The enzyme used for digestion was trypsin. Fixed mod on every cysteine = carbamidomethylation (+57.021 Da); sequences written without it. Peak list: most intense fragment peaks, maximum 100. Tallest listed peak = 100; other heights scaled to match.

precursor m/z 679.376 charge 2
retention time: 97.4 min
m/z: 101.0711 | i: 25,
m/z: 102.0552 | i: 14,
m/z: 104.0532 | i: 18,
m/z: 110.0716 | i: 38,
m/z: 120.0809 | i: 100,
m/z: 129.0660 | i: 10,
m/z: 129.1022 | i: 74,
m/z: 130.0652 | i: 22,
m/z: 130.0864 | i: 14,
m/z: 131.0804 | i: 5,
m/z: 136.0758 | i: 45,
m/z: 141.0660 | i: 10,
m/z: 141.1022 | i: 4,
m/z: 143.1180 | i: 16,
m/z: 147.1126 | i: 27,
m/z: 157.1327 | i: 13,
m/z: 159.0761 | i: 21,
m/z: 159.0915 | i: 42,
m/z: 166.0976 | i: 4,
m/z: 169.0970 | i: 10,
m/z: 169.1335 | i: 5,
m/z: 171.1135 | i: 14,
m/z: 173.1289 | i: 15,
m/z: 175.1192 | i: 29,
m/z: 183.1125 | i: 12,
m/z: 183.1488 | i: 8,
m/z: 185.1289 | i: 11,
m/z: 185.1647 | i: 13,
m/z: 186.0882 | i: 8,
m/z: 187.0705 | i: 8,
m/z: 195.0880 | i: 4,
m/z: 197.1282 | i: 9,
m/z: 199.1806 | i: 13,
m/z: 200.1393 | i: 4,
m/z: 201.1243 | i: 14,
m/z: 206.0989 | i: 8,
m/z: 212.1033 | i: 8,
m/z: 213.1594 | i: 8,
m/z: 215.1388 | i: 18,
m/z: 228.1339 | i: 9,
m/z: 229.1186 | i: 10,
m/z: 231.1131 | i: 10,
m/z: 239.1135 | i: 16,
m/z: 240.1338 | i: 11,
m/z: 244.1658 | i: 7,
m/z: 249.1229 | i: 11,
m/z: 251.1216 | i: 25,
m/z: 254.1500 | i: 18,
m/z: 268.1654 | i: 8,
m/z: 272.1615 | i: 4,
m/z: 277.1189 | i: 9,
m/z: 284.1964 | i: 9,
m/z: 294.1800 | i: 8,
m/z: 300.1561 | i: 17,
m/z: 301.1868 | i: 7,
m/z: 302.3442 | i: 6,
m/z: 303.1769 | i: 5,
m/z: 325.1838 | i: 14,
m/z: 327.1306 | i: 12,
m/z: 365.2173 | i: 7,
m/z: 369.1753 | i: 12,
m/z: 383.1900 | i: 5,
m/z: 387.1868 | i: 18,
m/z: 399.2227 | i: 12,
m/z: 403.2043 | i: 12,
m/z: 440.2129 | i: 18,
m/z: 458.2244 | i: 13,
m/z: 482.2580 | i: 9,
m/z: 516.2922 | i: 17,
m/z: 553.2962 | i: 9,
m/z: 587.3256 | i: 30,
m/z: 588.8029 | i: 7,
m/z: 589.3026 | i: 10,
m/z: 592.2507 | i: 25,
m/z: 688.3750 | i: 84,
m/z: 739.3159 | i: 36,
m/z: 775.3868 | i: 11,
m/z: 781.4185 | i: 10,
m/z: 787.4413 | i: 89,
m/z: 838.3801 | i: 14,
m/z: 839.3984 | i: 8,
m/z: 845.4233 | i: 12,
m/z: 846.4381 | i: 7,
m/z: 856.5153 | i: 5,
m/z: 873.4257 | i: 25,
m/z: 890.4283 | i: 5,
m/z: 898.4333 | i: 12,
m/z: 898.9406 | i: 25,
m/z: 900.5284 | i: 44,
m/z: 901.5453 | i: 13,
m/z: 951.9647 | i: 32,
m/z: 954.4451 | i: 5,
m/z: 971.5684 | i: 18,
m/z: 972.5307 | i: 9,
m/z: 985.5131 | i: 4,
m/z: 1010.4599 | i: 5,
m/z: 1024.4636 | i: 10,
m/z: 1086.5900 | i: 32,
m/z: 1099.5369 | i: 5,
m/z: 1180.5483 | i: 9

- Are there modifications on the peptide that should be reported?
  No, there is none to report.

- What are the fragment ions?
  175.1192 [y1 +R], 403.2043 [y3 +NN], 516.2922 [y4 +I], 587.3256 [y5 +A], 688.3750 [y6 +T], 787.4413 [y7 +V], 900.5284 [y8 +L], 971.5684 [y9 +A], 1086.5900 [y10 +D], 159.0761 [b2 +AS], 272.1615 [b3 +I], 387.1868 [b4 +D], 458.2244 [b5 +A], 141.0660 [b2-H2O], 254.1500 [b3-H2O], 369.1753 [b4-H2O], 440.2129 [b5-H2O], 553.2962 [b6-H2O], 131.0804 [a2], 244.1658 [a3], 284.1964 [internal-ALV], 300.1561 [internal-IDA], 399.2227 [internal-DALV]

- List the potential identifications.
  ASIDALVTAINNR [0.99]

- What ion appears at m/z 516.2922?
  mz=516.2922; ion=y4; description=the last 4 residues (INNR), charge 1+

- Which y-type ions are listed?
  y1, y3, y4, y5, y6, y7, y8, y9 and y10.

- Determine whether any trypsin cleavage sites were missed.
  Zero.